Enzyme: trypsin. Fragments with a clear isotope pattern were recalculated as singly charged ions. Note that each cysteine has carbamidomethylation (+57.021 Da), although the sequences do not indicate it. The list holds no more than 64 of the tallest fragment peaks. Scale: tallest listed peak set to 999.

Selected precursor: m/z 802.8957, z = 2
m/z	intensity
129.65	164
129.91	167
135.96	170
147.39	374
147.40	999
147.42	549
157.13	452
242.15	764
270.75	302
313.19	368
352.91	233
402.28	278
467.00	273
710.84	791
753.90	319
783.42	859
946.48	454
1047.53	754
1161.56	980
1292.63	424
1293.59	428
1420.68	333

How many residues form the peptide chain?
It has 14 residues.

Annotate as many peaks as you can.
402.28: y3; 783.42: y6; 946.48: y7; 1047.53: y8; 1161.56: y9; 1292.63: y10; 1420.68: y12; 710.84: y12++; 242.15: b3; 313.19: b4; 157.13: a2

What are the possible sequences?
ALGAMNTYHDEVRK
Estimated confidence: confident, 99%

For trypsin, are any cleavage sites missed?
Yes, 1: after R13.